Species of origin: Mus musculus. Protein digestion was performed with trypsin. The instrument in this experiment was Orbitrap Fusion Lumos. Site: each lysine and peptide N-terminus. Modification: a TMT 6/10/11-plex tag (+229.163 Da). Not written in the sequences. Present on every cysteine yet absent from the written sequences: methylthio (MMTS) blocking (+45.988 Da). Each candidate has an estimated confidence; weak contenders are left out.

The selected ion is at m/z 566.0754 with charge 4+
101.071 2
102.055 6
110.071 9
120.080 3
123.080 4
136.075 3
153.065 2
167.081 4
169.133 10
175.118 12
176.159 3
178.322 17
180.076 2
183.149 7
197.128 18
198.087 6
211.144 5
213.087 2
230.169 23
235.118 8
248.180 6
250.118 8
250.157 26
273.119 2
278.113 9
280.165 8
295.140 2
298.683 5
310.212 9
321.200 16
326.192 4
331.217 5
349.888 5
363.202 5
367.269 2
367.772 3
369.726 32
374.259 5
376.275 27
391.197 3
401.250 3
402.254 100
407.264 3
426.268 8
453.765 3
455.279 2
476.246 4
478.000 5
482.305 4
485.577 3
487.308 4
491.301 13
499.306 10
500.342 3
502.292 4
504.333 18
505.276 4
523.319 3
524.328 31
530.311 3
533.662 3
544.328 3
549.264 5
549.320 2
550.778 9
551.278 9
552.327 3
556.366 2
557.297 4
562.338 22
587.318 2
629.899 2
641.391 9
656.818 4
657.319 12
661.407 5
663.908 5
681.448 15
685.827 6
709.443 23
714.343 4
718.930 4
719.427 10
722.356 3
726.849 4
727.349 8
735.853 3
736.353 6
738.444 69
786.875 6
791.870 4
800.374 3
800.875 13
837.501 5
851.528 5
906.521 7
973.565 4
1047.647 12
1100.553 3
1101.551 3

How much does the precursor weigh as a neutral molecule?
2260.272 Da, obtained as 4 × (m/z − 1.00728).

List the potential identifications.
TAPPIQS[Phospho]PLPVIPHQK
Probability: 99%

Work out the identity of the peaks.
376.275  y1
504.333  y2
641.391  y3
321.200  y3(2+)
738.444  y4
369.726  y4(2+)
851.528  y5
426.268  y5(2+)
1047.647  y7
524.328  y7(2+)
349.888  y7(3+)
331.217  b1
402.254  b2
499.306  b3
709.443  b5
837.501  b6
1101.551  b8
487.308  y2-NH3
663.908  y10-H3PO4(2+)
906.521  b7-H3PO4
374.259  a2
681.448  a5
169.133  internal PV-CO
183.149  internal PI-CO
197.128  internal PV
211.144  internal PI
235.118  internal PH
310.212  internal LPV
407.264  internal PLPV
101.071  immonium Q
110.071  immonium H
230.169  intact tag

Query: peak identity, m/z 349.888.
The identity of the m/z 349.888 peak is y7(3+): the last 7 residues (PVIPHQK), charge 3+.

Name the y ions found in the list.
y1, y2, y3, y4, y5 and y7.

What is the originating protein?
LIM domain-binding protein 3 (Ldb3, Q9JKS4), residues 92 to 107.